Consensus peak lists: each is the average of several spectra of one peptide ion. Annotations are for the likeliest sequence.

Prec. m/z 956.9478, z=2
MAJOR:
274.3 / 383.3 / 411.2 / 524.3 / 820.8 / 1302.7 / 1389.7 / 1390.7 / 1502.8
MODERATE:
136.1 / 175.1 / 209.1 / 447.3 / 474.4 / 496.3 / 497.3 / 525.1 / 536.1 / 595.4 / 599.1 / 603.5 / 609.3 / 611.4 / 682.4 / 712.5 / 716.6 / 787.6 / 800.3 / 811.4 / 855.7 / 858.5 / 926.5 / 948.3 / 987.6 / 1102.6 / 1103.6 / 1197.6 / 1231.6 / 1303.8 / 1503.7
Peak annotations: 474.4 (y4+), 603.5 (y5+), 716.6 (y6+), 787.6 (y7+), 858.5 (y8+), 987.6 (y9+), 1102.6 (y10+), 1231.6 (y11+), 1302.7 (y12+), 1389.7 (y13+), 1502.8 (y14+), 411.2 (b4+), 524.3 (b5+), 611.4 (b6+), 682.4 (b7+), 811.4 (b8+), 926.5 (b9+), 1197.6 (b12+), 599.1 (b12++), 383.3 (a4+), 496.3 (a5+), 175.1 (y1+ or a2+), 274.3 (y2+ or b3+), 820.8 (y15++ or b16++), 948.3 (p-H2O++), 525.1 (b5+ M+1), 1103.6 (y10+ M+1), 1303.8 (y12+ M+1), 1390.7 (y13+ M+1), 1503.7 (y14+ M+1)
Peptide call: SDAHLSAEDEAALEAEVR
Match confidence: 0.99
Monoisotopic mass: 1911.8810 Da | Order not fixed by the main ion series: S1-H4, A15-R18

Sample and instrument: The sample comes from Zea mays. Fragmentation mode: HCD. Fragment m/z values are accurate only to about 0.5.